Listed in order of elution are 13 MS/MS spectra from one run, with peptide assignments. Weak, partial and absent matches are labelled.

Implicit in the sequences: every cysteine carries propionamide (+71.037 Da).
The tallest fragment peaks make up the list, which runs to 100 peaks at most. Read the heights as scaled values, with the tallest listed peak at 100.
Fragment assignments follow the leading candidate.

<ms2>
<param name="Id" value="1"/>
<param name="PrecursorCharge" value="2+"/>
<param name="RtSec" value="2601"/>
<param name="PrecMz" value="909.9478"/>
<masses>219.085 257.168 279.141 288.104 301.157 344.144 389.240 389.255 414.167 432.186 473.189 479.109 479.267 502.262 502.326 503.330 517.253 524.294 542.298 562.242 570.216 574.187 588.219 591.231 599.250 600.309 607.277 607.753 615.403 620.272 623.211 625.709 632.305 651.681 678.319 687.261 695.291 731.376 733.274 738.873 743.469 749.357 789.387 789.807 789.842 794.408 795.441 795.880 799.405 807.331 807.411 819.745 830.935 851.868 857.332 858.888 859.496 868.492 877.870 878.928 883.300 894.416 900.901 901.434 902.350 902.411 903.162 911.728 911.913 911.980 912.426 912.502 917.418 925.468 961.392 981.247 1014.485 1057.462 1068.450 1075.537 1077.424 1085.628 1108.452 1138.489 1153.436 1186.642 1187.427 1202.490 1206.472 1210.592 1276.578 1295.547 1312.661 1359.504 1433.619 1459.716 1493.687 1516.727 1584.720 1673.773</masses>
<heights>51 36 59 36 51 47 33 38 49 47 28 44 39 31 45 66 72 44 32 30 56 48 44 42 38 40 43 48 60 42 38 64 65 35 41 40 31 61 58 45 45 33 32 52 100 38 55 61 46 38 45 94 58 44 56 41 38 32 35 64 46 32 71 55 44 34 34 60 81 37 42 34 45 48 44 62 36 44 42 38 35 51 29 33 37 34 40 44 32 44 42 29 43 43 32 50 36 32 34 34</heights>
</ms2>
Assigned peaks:
y13^2	795.880
y5	615.403
precursor-NH3^2	901.434
b3	344.144
y4	502.326
y6	743.469
b5	588.219
b8	961.392
y3	389.240
y9-NH3^2	542.298
b4	473.189
Shortlist:
  VEN(deam)EDMNKDQILLEK - 65%
  something unlisted - 35%

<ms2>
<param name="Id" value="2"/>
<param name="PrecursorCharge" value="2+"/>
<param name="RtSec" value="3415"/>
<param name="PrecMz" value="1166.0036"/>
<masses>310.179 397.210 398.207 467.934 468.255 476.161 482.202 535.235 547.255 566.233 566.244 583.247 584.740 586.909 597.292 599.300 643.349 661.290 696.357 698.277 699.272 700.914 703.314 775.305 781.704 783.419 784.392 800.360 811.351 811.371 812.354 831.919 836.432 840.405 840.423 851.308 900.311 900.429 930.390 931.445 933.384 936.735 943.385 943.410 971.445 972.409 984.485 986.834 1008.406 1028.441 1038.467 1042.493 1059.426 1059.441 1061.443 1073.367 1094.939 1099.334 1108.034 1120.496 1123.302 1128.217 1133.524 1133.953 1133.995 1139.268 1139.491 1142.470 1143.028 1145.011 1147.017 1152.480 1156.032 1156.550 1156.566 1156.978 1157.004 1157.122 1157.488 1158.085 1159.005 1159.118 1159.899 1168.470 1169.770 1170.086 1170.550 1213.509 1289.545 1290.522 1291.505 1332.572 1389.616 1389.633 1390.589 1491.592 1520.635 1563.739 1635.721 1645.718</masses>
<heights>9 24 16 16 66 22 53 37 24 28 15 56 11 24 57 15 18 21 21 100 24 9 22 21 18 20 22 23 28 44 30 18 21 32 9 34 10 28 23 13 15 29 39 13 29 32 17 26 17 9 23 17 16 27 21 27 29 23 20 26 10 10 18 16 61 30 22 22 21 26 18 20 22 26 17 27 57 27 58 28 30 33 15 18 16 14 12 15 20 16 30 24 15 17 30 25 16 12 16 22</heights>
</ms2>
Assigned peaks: nothing assigned
Shortlist: no reliable match

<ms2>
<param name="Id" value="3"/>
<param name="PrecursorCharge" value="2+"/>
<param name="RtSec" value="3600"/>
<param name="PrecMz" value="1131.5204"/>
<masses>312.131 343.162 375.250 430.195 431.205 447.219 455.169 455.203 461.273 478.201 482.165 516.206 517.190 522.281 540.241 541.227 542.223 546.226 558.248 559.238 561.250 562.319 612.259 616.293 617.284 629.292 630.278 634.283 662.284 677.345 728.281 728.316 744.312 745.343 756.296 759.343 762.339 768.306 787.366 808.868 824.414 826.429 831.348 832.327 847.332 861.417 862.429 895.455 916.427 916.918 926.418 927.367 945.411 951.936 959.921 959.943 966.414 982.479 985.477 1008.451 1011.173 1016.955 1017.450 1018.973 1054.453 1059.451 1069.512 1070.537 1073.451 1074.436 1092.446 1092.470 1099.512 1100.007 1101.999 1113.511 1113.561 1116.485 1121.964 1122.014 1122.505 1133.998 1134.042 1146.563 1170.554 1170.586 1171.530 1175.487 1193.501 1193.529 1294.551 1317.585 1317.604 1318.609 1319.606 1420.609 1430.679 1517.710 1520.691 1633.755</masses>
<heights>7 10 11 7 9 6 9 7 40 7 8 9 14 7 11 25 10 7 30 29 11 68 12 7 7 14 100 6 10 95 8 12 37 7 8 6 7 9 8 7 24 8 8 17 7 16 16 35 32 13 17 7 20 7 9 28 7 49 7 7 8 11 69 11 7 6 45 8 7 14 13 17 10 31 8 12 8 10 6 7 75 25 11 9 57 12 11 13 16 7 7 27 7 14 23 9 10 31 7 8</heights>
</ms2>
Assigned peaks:
y6	677.345
precursor-NH3^2	1122.505
y19^2 M+1	1017.450
y5	562.319
y11	1170.554
y9	982.479
y10	1069.512
y4	461.273
b7	744.312
y8	895.455
y17^2	916.427
y14	1517.710
b5	558.248
y18^2	959.943
b5-NH3	541.227
y7	824.414
y12 M+2	1319.606
b9-H2O	926.418
y12 M+1	1318.609
b10-NH3	1074.436
b6	629.292
b11-NH3	1175.487
b6-NH3	612.259
y19^2	1016.955
b5-H2O	540.241
b3	343.162
y13	1430.679
b14-NH3	1420.609
b8	831.348
y12	1317.604
y19-NH3^2	1008.451
b15-CH4SO	1520.691
b4	430.195
precursor-H2O^2	1122.014
b10-H2O	1073.451
Shortlist:
  DLNSQADSLM(ox)TSSAFDTSQVK with an M+1 precursor - 85%
  something unlisted - 15%
Mods: oxidation on M10
Theoretical neutral mass: 2260.0165 Da
Protein match: Spectrin alpha chain, non-erythrocytic 1 (SPTAN1, Q13813)
Order not fixed by the main ion series: D1-L2, S18-K21

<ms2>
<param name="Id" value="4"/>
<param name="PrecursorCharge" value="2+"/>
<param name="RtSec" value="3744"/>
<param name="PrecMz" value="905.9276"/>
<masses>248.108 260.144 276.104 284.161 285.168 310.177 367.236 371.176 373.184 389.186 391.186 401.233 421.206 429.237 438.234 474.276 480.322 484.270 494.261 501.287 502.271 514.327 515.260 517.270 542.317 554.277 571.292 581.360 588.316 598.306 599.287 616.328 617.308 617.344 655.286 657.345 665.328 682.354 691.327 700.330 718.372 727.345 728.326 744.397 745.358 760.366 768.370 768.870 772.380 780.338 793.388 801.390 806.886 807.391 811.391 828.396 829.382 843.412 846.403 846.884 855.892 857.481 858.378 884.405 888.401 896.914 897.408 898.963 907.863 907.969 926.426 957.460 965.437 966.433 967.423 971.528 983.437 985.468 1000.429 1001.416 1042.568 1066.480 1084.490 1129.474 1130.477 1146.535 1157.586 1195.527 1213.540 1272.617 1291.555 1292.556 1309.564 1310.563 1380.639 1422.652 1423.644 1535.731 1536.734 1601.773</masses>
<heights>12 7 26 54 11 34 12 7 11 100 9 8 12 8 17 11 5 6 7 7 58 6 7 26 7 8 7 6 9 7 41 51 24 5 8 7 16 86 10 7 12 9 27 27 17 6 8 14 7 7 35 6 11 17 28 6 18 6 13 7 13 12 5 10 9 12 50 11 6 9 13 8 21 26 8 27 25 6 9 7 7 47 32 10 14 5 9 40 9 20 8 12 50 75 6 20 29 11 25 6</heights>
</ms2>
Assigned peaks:
b3	389.186
y5	682.354
y11 M+1	1310.563
b4	502.271
y11	1309.564
precursor-NH3^2	897.408
y9	1066.480
b5-NH3	599.287
y10	1195.527
y6-H2O	793.388
y2	310.177
y12 M+1	1423.644
y6	811.391
b6-NH3	728.326
y8-NH3	966.433
b2	276.104
y8	983.437
y8-H2O	965.437
y12	1422.652
y3	438.234
b6	745.358
y5-NH3	665.328
y13^2 M+1	768.870
y7	926.426
y14-H2O^2	846.403
y11-NH3	1292.556
a2	248.108
precursor-H2O^2	896.914
y3-NH3	421.206
a4	474.276
y13	1535.731
internal PFQ	373.184
b10	1129.474
b6-H2O	727.345
b9	1000.429
y11^2	655.286
y11-H2O	1291.555
y13^2	768.370
b5-H2O	598.306
b3-H2O	371.176
y14-NH3^2	846.884
internal CLLN	515.260
b7	828.396
Shortlist:
  TCLLNET(-h2o)GDEPFQYK - 55%
  TCLLNETGD(-h2o)EPFQYK - 20%
  something unlisted - 25%
The peaks do not settle the modification site.

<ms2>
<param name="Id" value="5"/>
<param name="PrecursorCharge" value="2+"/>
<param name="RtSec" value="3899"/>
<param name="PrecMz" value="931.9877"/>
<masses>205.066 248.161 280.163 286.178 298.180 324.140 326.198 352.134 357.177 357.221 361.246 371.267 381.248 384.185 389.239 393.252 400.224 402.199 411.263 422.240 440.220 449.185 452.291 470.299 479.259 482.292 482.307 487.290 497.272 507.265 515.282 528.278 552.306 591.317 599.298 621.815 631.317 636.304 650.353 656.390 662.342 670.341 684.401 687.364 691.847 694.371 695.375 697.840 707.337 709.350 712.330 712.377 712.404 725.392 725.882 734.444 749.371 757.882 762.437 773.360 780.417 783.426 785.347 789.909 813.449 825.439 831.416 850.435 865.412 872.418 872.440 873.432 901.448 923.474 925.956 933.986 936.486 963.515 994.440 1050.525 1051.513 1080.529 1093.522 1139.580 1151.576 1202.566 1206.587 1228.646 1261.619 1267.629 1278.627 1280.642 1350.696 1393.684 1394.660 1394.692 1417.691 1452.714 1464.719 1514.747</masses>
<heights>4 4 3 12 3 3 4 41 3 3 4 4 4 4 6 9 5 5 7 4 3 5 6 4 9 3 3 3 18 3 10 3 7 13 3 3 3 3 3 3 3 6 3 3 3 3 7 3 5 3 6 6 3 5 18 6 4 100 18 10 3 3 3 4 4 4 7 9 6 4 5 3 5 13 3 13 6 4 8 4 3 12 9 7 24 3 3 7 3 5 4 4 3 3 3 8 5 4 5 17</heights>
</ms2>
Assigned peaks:
y9	1151.576
y6	762.437
precursor-NH3^2	923.474
b3	286.178
y14-NH3^2	831.416
y4	552.306
b7-NH3	695.375
y3	389.239
b5-H2O	452.291
y7	936.486
y12	1464.719
b8	813.449
b4-H2O	381.248
b5	470.299
y8	1050.525
internal PLYI	487.290
y10-H2O	1261.619
y10-H2O^2	631.317
y11	1393.684
a7	684.401
b7	712.404
Shortlist:
  AITIANQTNCPLYIT(fo)K - 45%
  AITIANQTNCPLYITK(fo) - 20%
  something unlisted - 35%
The peaks do not settle the modification site.

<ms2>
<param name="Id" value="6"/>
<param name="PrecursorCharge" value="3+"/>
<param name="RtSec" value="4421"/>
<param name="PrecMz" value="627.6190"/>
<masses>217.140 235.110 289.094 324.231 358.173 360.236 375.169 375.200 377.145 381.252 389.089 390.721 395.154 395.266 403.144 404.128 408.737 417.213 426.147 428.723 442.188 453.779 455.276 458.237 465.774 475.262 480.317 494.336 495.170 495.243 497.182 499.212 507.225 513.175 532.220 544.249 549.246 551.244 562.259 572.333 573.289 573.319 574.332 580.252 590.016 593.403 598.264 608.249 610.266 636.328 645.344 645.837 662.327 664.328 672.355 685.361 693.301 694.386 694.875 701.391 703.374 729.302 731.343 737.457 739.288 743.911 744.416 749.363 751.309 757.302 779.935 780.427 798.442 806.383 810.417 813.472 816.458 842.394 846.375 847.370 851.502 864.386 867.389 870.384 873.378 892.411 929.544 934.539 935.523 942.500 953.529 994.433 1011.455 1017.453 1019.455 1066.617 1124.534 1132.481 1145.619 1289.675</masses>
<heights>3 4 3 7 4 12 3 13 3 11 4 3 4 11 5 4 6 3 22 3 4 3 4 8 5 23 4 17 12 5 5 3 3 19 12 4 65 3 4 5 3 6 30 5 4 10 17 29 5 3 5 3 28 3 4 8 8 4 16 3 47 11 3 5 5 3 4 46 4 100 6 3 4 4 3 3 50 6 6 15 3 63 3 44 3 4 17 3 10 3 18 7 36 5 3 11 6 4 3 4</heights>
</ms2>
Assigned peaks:
b6	757.302
y4	549.246
y7	864.386
y6	749.363
b7	870.384
y8	1011.455
b5-H2O	608.249
y5	662.327
b3	426.147
b4	513.175
y7-NH3	847.370
y3	375.200
y4-NH3	532.220
b4-H2O	495.170
a6	729.302
y8-NH3	994.433
y7-H2O	846.375
y9	1124.534
a7	842.394
b10^2	610.266
b6-H2O	739.288
b8	1017.453
y3-NH3	358.173
b9	1132.481
y6-H2O	731.343
internal SIC	375.169
internal CN	289.094
internal MLFD	507.225
Shortlist:
  (fo)-MHESLMLFDSICNNK - 85%
  something unlisted - 15%
Mods: formylation on the N-terminus
Theoretical neutral mass: 1879.8267 Da
Protein match: Guanine nucleotide-binding protein G(o) subunit alpha (GNAO1, P09471)
Order not fixed by the main ion series: M1-E3, L5-M6, N13-K15

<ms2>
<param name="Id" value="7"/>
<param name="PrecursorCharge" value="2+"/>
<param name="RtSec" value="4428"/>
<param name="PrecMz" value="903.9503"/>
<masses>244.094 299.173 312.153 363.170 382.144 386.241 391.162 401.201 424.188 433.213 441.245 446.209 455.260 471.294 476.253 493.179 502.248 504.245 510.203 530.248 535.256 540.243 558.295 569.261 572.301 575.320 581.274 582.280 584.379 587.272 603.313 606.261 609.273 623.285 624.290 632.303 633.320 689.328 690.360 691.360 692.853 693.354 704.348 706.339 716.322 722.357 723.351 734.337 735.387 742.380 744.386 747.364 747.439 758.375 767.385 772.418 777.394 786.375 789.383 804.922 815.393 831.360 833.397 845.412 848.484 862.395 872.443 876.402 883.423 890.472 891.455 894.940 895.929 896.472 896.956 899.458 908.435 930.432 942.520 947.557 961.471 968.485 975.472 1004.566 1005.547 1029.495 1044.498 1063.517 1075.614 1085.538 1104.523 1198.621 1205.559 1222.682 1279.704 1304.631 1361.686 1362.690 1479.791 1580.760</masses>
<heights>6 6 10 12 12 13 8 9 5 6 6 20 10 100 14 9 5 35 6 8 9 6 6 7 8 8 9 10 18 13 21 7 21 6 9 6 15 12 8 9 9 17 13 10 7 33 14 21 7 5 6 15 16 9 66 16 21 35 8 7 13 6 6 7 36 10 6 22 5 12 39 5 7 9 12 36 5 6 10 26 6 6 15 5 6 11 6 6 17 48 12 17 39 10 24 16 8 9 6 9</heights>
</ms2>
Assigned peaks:
y10	1085.538
y9	899.458
y8	786.375
b6	722.357
b5	609.273
b4	446.209
y11	1198.621
b6-H2O	704.348
y12 M+1	1362.690
a5	581.274
y12	1361.686
y15-H2O^2	845.412
b3	299.173
precursor-H2O^2	894.940
b7	908.435
Shortlist:
  VQAM(ox)YIWIDGT(-h2o)GEGLR - 20%
  VQAM(ox)YIWID(-h2o)GTGEGLR - 10%
  VQAM(ox)YIWIDGTGE(-h2o)GLR - 10%
  something unlisted - 60%
The peaks do not settle the modification site.

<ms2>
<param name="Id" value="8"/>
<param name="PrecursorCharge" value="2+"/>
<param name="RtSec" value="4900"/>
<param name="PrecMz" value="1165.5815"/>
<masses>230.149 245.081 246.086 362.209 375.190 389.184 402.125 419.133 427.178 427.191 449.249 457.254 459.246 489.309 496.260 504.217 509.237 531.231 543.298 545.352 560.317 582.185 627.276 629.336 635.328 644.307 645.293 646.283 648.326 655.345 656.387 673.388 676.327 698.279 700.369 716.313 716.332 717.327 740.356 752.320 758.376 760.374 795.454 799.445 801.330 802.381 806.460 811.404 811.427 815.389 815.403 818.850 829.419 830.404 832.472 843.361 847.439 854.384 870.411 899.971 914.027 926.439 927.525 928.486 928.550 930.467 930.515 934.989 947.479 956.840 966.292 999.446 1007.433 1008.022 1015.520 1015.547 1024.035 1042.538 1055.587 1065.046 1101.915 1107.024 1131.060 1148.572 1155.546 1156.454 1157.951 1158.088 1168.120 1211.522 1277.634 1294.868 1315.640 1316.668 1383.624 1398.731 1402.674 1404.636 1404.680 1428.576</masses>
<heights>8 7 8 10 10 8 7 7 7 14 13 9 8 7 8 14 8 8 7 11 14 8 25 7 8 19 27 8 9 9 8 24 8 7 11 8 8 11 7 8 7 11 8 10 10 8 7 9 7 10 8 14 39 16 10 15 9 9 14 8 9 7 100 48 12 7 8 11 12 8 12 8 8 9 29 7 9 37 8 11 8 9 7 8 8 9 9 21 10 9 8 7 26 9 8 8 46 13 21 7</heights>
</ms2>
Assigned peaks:
b8	928.486
y14	1402.674
b7	829.419
b9	1015.520
b5	645.293
y13	1315.640
b5-H2O	627.276
y7-H2O	700.369
b7-H2O	811.404
y18^2	899.971
b6	758.376
b6-H2O	740.356
y6-H2O	629.336
b2	245.081
Shortlist:
  EN(deam)CLILAVSPANSDLANSDALK - 35%
  something unlisted - 65%

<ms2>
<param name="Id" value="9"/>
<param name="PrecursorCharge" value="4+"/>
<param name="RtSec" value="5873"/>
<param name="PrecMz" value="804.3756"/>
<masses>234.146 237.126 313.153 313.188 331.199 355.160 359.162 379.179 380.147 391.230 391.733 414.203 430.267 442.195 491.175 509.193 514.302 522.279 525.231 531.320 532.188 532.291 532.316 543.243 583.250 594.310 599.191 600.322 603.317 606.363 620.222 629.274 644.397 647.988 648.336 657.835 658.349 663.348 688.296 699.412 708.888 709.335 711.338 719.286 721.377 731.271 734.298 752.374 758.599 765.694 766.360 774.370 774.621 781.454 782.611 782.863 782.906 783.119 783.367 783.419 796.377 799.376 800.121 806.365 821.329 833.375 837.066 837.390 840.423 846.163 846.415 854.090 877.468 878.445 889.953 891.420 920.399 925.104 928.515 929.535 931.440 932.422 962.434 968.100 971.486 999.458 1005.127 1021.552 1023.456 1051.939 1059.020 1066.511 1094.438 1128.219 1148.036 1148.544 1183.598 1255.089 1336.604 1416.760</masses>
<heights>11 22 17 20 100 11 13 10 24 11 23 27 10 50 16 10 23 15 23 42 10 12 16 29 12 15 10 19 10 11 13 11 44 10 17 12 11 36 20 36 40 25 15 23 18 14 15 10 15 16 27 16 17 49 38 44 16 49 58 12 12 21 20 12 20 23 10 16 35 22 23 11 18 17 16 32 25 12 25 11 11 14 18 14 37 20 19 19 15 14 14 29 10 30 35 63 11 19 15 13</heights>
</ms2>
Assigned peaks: nothing assigned
Shortlist: no reliable match

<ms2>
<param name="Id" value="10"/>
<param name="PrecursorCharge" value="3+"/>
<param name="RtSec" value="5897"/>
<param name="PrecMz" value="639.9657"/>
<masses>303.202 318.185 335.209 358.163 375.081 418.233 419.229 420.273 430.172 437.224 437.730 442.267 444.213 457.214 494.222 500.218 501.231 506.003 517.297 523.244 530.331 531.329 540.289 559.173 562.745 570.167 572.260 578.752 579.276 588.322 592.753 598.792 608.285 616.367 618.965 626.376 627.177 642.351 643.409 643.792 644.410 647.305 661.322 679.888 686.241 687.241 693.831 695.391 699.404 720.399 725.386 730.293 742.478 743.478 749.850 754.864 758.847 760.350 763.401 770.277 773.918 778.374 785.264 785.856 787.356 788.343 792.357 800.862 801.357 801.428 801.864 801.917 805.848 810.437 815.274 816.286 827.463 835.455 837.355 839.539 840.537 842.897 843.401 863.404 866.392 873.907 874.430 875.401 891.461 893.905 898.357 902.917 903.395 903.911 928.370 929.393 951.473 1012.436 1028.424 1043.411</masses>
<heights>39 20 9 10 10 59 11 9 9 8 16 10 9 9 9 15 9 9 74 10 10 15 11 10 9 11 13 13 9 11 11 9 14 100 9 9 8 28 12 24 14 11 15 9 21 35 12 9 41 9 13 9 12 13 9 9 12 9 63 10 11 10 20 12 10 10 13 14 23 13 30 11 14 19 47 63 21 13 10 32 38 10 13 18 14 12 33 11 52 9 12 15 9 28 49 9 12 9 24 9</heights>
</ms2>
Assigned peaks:
y6	616.367
y5	517.297
y7	763.401
y4	418.233
y8	891.461
b8	928.370
b7	815.274
y7-CH4SO	699.404
y3	303.202
y8-NH3	874.430
y14^2 M+2	801.864
y14^2 M+1	801.357
y8-CH4SO	827.463
b3	318.185
y16^2	902.917
y14^2	800.862
y14-NH3^2	792.357
y16-H2O^2	893.905
y8-H2O^2	437.224
Shortlist:
  LGFSEVELVQM(ox)VVDGVK with an iron(III) ion in place of three protons (+52.911 Da); the site is not settled - 90%
Protein match: Creatine kinase B-type (CKB, P12277)

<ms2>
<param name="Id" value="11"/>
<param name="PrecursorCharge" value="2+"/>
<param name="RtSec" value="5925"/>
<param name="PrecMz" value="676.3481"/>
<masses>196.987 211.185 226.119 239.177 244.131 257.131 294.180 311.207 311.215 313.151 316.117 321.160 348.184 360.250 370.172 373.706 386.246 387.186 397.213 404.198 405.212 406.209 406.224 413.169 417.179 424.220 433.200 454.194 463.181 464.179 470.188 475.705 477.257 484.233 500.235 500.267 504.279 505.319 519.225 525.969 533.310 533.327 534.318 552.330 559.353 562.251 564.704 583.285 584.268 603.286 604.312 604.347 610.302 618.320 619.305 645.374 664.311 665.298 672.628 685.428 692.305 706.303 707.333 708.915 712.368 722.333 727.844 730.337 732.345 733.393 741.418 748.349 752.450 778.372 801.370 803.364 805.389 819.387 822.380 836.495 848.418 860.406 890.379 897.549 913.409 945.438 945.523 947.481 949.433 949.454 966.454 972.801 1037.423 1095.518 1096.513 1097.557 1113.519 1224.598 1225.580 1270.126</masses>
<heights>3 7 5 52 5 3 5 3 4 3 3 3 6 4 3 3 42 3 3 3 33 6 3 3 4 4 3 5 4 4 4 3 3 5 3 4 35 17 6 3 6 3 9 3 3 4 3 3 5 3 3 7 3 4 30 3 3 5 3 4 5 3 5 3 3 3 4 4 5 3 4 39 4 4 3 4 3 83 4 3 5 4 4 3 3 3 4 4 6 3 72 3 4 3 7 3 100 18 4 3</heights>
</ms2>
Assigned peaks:
y10	1113.519
y8	819.387
y9	966.454
b2	239.177
b3	386.246
y7	748.349
y5	504.279
y4	405.212
y6	619.305
a4	505.319
y10-NH3	1096.513
b5	604.347
y3	348.184
b4	533.310
y9-NH3	949.433
y2-NH3	244.131
b7	848.418
y7-H2O	730.337
b8	947.481
internal FAED	463.181
y8-H2O	801.370
y10-H2O	1095.518
internal AED	316.117
b6	733.393
Shortlist:
  (+26)-LVFFAEDVGSNK - 90%
Mods: an acetaldehyde adduct on the N-terminus
Theoretical neutral mass: 1350.6820 Da
Protein match: Amyloid-beta precursor protein (APP, P05067)
Order not fixed by the main ion series: L1-V2, S10-K12

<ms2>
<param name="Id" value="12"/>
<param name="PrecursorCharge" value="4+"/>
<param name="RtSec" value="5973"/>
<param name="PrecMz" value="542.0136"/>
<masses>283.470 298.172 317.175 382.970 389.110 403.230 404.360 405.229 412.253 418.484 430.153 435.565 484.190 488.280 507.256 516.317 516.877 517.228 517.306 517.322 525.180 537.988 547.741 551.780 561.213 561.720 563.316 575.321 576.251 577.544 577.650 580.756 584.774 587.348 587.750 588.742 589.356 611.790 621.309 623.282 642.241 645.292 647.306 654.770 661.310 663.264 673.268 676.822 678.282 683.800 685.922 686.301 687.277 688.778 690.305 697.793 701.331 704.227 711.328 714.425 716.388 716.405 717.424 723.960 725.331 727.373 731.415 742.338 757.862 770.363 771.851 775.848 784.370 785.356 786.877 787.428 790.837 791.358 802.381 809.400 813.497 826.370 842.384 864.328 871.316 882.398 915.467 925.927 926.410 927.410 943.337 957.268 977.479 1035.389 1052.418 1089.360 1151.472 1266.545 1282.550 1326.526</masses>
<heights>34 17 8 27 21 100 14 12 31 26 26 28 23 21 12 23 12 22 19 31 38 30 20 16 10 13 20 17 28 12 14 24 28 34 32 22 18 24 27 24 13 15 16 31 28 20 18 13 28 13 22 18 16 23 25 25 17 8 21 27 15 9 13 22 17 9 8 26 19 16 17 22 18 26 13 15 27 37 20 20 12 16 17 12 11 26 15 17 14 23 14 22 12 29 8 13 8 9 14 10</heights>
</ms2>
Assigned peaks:
y3	403.230
y5	587.348
b4	412.253
y4	516.317
y15-NH3^2	775.848
y15^2	784.370
y6	716.388
y7	787.428
b11	1151.472
Shortlist:
  ALINADELASDVAGAEALLDR + a calcium ion in place of two protons (+37.947 Da) (site open) - 40%
  something unlisted - 60%

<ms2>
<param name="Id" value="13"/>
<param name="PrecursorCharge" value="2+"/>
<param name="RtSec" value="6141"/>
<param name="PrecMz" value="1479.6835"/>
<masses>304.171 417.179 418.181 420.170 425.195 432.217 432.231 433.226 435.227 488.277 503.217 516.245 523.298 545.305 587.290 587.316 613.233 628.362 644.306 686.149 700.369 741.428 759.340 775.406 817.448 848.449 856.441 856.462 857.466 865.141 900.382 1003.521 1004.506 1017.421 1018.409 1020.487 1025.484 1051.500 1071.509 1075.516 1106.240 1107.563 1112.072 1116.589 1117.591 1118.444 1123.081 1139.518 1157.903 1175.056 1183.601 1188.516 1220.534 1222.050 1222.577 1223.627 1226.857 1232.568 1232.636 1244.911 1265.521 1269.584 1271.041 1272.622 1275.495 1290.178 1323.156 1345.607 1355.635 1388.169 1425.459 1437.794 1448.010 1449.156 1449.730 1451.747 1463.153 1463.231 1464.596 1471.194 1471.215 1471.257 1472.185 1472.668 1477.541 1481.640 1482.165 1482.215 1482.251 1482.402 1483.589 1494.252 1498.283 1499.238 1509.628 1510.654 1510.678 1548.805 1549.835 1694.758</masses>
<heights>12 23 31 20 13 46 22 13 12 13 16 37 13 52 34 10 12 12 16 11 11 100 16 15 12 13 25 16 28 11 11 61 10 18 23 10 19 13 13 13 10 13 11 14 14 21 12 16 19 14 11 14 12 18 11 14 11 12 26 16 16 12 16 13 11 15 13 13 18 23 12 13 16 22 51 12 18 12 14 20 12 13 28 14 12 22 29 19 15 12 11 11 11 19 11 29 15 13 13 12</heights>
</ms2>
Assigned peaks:
y6	741.428
y8	1003.521
y4	545.305
y12	1449.730
y3	432.217
b5	516.245
b6	587.290
b4	417.179
a14	1481.640
precursor-NH3^2	1471.194
y21^2	1222.050
b10	1017.421
y7	856.462
b7	644.306
b8	759.340
y9	1116.589
y9 M+1	1117.591
y13	1548.805
b14	1509.628
Shortlist:
  (fo)-TVGMVAGDEETYEVFADLFDPVIQER - 90%
Mods: formylation on the N-terminus
Theoretical neutral mass: 2957.3641 Da
Protein match: Creatine kinase U-type, mitochondrial (CKMT1A, P12532)
Order not fixed by the main ion series: T1-M4, T11-E13, F15-D17, P21-V22, Q24-R26

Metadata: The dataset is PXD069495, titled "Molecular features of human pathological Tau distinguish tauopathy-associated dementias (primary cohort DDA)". This one is from Homo sapiens. The protease used was trypsin. The data come from timsTOF Pro.